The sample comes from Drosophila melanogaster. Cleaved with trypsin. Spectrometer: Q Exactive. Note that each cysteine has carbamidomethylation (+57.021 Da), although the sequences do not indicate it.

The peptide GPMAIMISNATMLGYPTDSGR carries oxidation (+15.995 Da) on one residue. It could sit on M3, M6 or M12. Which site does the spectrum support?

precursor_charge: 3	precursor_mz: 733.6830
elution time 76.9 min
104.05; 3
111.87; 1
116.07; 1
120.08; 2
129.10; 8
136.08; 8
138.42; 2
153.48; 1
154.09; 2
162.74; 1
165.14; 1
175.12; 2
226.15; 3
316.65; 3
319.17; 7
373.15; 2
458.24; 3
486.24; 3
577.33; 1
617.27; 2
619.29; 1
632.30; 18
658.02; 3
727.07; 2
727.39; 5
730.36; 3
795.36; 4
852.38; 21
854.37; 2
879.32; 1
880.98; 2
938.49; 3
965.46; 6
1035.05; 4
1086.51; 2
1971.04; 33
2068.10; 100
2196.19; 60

b4+ at 373.15 and b5+ at 486.24 can be explained by M3 but not by M6. Placement on M3 fits b5+ at 486.24, b6+ at 617.27 and b7+ at 730.36; placement on M12 does not. The modification is placed on M3, which gives GPM(+15.99)AIMISNATMLGYPTDSGR.

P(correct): 99%
Ions assigned:
* 175.12 = y1+ +R
* 319.17 = y3+ +SG
* 632.30 = y6+ +PTD
* 316.65 = y6++
* 795.36 = y7+ +Y
* 852.38 = y8+ +G
* 965.46 = y9+ +L
* 373.15 = b4+
* 486.24 = b5+ +I
* 617.27 = b6+ +M
* 730.36 = b7+ +I
* 1086.51 = b11-NH3+
* 458.24 = a5+
* 104.05 = immonium M
* 136.08 = immonium Y